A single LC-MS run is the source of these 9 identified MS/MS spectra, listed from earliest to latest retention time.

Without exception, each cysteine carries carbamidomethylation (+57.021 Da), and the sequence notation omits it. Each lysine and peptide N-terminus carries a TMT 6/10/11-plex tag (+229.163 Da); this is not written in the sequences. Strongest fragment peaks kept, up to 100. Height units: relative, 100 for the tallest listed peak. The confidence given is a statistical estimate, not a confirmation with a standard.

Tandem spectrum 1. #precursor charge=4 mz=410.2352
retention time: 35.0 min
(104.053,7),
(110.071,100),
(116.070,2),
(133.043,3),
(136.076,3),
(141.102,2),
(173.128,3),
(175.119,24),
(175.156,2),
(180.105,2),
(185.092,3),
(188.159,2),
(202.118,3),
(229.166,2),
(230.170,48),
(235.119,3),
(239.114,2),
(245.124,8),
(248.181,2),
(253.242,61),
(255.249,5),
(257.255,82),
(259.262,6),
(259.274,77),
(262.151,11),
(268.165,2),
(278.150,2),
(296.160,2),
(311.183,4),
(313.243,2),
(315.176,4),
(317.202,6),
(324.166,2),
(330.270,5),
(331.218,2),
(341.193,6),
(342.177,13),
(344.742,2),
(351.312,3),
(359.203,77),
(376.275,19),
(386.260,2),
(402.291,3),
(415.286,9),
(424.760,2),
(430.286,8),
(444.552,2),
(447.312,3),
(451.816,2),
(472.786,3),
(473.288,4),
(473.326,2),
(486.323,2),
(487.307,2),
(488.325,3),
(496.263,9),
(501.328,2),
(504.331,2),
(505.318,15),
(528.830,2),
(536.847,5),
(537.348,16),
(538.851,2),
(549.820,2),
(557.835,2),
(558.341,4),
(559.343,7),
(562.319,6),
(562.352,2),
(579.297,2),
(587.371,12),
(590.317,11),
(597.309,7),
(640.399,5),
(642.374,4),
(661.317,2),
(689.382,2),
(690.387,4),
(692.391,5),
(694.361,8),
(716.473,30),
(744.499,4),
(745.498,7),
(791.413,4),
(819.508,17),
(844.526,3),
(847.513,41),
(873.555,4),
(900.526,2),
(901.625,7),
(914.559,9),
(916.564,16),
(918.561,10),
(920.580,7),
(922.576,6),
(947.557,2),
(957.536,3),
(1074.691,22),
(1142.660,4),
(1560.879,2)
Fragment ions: 175.12 [y1+], 262.15 [y2+], 359.20 [y3+], 180.11 [y3++], 496.26 [y4+], 597.31 [y5+], 694.36 [y6+], 791.41 [y7+], 716.47 [b2+], 847.51 [b3+], 472.79 [b4++], 1142.66 [b6+], 245.12 [y2-NH3+], 341.19 [y3-H2O+], 342.18 [y3-NH3+], 579.30 [y5-H2O+], 331.22 [a1+], 819.51 [a3+], 278.15 [PPT-H2O internal], 296.16 [PPT internal], 104.05 [M immonium], 110.07 [H immonium], 230.17 [intact tag]
Proposed sequence: EKMPPTHPSR
Confidence in the match: 99%

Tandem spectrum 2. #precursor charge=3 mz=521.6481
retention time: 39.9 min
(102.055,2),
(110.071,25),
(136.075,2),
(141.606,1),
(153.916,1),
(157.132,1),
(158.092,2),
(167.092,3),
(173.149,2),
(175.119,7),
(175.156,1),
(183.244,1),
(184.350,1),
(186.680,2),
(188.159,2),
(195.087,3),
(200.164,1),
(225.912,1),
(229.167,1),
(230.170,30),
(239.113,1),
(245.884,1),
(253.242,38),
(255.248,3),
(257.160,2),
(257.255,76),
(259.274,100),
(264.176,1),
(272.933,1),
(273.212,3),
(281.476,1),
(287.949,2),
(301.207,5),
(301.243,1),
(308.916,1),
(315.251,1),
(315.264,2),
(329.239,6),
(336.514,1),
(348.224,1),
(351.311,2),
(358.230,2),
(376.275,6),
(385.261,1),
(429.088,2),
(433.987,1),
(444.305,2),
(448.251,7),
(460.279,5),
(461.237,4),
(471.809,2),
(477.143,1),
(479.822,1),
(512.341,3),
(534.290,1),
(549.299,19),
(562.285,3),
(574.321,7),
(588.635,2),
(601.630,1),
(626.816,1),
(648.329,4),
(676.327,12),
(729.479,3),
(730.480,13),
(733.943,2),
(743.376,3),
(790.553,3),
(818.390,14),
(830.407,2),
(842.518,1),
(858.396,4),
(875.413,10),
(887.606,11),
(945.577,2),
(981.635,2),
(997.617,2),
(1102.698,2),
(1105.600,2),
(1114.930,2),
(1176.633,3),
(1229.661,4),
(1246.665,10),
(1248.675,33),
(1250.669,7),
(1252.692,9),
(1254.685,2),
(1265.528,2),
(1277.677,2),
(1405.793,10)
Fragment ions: 376.28 [y1+], 790.55 [y3+], 887.61 [y4+], 444.31 [y4++], 1102.70 [y6+], 301.21 [b1+], 461.24 [b2+], 562.29 [b3+], 676.33 [b4+], 830.41 [b6+], 273.21 [a1+], 534.29 [a3+], 648.33 [a4+], 230.17 [intact tag]
Proposed sequence: ACTNPGKK
Confidence in the match: 90%
Further peaks fit a co-eluting peptide: VMNEDGHTSSVR/3 at m/z 520.93, with 175.12 [y1+], 448.25 [y4+], 460.28 [b2+], 549.30 [y5+], 574.32 [b3+], 743.38 [y7+], 818.39 [b5+], 875.41 [b6+]

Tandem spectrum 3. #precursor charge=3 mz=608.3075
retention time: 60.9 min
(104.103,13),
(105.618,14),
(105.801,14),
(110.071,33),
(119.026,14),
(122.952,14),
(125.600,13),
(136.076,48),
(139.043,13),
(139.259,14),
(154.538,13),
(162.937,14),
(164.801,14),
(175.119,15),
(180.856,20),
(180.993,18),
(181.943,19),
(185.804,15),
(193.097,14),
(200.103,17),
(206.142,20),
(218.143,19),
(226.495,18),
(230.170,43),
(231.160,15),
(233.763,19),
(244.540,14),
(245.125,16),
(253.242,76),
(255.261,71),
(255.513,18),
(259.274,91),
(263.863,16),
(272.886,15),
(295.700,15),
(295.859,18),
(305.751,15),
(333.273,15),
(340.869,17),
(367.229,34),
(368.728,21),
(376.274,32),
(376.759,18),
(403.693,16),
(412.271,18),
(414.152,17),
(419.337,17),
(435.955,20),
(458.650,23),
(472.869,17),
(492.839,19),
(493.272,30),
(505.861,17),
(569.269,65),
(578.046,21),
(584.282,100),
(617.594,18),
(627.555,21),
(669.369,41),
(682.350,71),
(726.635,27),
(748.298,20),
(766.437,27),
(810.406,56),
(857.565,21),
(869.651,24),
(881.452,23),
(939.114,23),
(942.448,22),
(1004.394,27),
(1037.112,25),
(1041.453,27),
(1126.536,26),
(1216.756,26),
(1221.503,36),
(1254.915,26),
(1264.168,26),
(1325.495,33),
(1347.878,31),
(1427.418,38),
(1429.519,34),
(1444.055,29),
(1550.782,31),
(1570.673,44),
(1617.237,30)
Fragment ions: 175.12 [y1+], 569.27 [y5+], 682.35 [y6+], 810.41 [y7+], 881.45 [y8+], 1126.54 [y11+], 367.23 [b1+], 584.28 [b3+], 245.13 [y2-NH3+], 110.07 [H immonium], 136.08 [Y immonium], 230.17 [intact tag]
Proposed sequence: HGCISGTAQLGYSSR
Confidence in the match: 99%

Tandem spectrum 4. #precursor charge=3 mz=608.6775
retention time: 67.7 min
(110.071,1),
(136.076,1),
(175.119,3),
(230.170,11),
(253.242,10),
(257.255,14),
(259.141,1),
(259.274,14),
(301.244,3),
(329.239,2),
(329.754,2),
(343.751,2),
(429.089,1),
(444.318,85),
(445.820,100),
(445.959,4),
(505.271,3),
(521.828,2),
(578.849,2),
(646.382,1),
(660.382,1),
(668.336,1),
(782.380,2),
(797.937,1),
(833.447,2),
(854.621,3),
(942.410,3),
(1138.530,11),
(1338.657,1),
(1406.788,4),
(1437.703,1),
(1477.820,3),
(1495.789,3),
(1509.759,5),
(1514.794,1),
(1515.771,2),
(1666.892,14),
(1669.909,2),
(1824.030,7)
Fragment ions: 175.12 [y1+], 505.27 [y5+], 668.34 [y6+], 782.38 [y7+], 942.41 [y8+], 1138.53 [y10+], 1495.79 [y11+], 329.24 [b1+], 343.75 [b2++], 521.83 [b5++], 578.85 [b6++], 660.38 [b7++], 1406.79 [b8+], 1477.82 [b9+], 259.14 [y2-NH3+], 301.24 [a1+], 1824.03 [precursor+], 136.08 [Y immonium], 230.17 [intact tag]
Proposed sequence: VKPVCNYSAATR
Confidence in the match: 90%

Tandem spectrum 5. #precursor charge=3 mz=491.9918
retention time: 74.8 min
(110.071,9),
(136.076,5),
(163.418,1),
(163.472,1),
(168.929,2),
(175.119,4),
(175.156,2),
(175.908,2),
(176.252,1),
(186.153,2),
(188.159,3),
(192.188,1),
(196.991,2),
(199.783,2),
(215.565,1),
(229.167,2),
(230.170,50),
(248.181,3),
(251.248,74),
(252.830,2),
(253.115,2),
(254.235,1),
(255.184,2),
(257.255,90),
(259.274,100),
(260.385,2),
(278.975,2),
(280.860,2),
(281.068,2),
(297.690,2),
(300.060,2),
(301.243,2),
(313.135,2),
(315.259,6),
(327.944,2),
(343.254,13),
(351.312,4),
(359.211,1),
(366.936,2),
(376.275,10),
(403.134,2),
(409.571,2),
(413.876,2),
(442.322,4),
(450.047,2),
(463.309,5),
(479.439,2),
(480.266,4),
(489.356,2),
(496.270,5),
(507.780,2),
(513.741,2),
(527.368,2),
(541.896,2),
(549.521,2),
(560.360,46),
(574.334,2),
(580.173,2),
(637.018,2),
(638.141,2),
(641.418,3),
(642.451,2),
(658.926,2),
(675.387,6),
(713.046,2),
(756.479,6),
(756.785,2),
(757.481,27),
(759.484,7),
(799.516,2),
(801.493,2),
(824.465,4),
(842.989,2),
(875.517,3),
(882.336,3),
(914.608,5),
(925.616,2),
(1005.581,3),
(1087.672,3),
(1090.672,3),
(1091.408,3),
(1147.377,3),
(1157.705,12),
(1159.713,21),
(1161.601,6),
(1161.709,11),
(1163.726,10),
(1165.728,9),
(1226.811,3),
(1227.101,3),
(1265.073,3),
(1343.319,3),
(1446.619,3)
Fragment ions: 376.28 [y1+], 463.31 [y2+], 560.36 [y3+], 675.39 [y4+], 343.25 [b1+], 442.32 [b2+], 914.61 [b4+], 315.26 [a1+], 230.17 [intact tag]
Proposed sequence: LVKDPSK
Confidence in the match: 90%

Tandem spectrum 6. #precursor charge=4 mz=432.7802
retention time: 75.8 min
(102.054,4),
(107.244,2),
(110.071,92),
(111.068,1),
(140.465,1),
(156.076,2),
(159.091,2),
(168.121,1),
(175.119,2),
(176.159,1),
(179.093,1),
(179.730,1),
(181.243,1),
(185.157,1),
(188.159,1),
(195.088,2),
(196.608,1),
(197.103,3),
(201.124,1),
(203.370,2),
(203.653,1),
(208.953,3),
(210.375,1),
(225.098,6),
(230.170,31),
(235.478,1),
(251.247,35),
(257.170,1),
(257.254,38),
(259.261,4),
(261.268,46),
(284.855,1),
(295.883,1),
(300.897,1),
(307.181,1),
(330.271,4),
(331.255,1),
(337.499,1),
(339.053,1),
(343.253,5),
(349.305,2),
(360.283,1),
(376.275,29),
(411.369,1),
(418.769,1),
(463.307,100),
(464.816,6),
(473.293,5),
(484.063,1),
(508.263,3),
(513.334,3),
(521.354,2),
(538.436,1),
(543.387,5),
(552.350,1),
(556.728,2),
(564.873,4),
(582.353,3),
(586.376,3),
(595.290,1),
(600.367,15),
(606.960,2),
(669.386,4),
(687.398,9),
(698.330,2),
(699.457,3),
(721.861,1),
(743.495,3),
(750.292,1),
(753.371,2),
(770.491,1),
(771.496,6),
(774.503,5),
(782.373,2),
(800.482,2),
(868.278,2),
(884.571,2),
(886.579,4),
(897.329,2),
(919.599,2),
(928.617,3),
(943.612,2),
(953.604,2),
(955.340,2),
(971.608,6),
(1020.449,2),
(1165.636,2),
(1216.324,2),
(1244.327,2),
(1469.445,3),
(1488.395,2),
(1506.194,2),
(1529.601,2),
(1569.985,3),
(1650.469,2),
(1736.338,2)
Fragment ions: 376.28 [y1+], 463.31 [y2+], 600.37 [y3+], 687.40 [y4+], 800.48 [y5+], 343.25 [b1+], 928.62 [b4+], 464.82 [b4++], 521.35 [b5++], 564.87 [b6++], 582.35 [y3-H2O+], 669.39 [y4-H2O+], 197.10 [SH-CO internal], 201.12 [LS internal], 225.10 [SH internal], 586.38 [KVE internal], 699.46 [KVEL internal], 102.05 [E immonium], 110.07 [H immonium], 230.17 [intact tag]
Proposed sequence: LKVELSHSK
Confidence in the match: 99%

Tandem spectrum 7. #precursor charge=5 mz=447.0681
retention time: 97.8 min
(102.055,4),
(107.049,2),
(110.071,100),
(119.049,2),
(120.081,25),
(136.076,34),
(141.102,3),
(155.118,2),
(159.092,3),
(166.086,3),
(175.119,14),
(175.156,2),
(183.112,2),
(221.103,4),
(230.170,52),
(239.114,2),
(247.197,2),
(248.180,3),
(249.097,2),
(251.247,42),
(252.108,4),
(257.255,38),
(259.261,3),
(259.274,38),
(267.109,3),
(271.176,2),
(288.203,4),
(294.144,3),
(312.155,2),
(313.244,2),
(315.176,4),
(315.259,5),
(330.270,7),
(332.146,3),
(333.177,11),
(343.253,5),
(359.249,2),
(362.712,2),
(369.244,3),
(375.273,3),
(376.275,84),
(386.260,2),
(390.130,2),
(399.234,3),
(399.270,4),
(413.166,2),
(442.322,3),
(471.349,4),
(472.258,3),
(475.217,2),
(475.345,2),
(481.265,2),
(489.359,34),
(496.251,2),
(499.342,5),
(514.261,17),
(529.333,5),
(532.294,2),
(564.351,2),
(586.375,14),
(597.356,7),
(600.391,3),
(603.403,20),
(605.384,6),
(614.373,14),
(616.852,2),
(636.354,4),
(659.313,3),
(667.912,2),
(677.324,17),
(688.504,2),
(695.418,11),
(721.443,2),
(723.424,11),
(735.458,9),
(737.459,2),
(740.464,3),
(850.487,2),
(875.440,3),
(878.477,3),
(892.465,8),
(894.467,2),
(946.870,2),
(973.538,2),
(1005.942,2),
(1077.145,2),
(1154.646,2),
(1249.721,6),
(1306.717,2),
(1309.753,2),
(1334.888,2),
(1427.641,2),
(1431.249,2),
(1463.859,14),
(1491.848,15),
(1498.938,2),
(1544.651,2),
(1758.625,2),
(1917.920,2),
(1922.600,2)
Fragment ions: 376.28 [y1+], 489.36 [y2+], 603.40 [y3+], 740.46 [y4+], 614.37 [b3+], 892.47 [b5+], 1249.72 [b6+], 1491.85 [b8+], 359.25 [y1-NH3+], 471.35 [y2-H2O+], 586.38 [y3-NH3+], 723.42 [y4-NH3+], 597.36 [b3-NH3+], 875.44 [b5-NH3+], 616.85 [b6-NH3++], 1463.86 [a8+], 239.11 [EH-CO internal], 249.10 [EH-H2O internal], 252.11 [HN internal], 267.11 [EH internal], 600.39 [KLE internal], 636.35 [YDK internal], 102.06 [E immonium], 110.07 [H immonium], 136.08 [Y immonium], 230.17 [intact tag]
Proposed sequence: RLDYDKLEHNLK
Confidence in the match: 99%

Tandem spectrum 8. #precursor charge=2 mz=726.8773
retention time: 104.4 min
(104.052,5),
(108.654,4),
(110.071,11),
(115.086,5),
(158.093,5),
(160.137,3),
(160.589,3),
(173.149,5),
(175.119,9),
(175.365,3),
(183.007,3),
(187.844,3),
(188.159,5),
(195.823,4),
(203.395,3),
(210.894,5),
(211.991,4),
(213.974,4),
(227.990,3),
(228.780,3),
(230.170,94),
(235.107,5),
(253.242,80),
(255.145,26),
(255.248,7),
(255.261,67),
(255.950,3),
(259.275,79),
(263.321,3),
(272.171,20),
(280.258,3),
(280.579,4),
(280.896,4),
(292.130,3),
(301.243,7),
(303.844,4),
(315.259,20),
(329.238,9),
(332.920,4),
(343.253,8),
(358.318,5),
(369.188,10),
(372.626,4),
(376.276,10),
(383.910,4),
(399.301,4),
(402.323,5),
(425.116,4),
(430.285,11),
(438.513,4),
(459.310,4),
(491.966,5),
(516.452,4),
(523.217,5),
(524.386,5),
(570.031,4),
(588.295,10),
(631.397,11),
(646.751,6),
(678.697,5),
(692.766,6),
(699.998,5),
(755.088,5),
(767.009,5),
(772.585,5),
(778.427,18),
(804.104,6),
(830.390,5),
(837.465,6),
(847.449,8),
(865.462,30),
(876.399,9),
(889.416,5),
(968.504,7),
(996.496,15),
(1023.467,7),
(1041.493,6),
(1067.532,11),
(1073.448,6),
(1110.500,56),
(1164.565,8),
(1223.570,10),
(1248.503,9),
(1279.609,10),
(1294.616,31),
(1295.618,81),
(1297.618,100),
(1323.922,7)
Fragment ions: 175.12 [y1+], 272.17 [y2+], 588.30 [y5+], 876.40 [y8+], 1023.47 [y9+], 1110.50 [y10+], 343.25 [b1+], 430.29 [b2+], 778.43 [b5+], 865.46 [b6+], 996.50 [b7+], 1067.53 [b8+], 158.09 [y1-NH3+], 255.15 [y2-NH3+], 369.19 [y3-NH3+], 847.45 [b6-H2O+], 1164.57 [b9-NH3+], 315.26 [a1+], 837.47 [a6+], 968.50 [a7+], 104.05 [M immonium], 230.17 [intact tag]
Proposed sequence: ISFSNSMANPR
Confidence in the match: 99%

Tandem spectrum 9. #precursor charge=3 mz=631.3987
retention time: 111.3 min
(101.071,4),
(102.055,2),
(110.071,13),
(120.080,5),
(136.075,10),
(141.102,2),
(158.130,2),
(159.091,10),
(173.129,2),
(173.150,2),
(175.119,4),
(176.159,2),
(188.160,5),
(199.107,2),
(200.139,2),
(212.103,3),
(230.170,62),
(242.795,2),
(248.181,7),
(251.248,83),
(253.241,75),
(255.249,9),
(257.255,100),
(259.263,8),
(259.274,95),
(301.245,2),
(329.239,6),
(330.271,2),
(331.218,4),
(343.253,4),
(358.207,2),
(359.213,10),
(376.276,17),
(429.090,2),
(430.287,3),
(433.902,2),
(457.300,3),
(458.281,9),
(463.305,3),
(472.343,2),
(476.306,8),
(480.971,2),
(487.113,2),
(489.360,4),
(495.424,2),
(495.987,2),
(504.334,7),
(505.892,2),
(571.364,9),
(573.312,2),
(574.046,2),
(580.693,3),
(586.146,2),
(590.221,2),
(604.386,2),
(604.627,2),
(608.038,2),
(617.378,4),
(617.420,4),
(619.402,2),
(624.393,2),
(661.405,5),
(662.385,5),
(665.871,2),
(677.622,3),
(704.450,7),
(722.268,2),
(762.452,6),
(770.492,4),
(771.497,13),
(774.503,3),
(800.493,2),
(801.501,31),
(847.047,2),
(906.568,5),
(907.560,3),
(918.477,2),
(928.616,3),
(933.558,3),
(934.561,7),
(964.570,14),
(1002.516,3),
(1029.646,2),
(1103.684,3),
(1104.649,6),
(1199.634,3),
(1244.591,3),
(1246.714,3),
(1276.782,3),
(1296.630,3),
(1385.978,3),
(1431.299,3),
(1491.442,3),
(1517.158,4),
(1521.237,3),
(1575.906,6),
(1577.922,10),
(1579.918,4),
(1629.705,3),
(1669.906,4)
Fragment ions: 376.28 [y1+], 504.33 [y2+], 617.42 [y3+], 704.45 [y4+], 801.50 [y5+], 964.57 [y6+], 359.21 [b1+], 458.28 [b2+], 571.36 [b3+], 928.62 [b4+], 331.22 [a1+], 430.29 [a2+], 101.07 [Q immonium], 102.06 [E immonium], 136.08 [Y immonium], 230.17 [intact tag]
Proposed sequence: EVLKYPSIQK
Confidence in the match: 99%

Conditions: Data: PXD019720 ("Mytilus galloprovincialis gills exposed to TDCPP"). In terms of species, the sample is from Mytilus galloprovincialis. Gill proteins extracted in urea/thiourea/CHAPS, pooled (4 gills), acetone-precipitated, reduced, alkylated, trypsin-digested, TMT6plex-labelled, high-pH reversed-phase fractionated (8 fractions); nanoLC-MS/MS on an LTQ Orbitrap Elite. Conditions of this sample: run type: fraction series; material: gills; mixed conditions: control, solvent control (acetone) and TDCPP 10 µg/L at 7 and 28 days; extract: high pH reversed-phase peptide fraction; fraction: fraction 7. The enzyme used for digestion was trypsin. Instrument: LTQ Orbitrap Elite.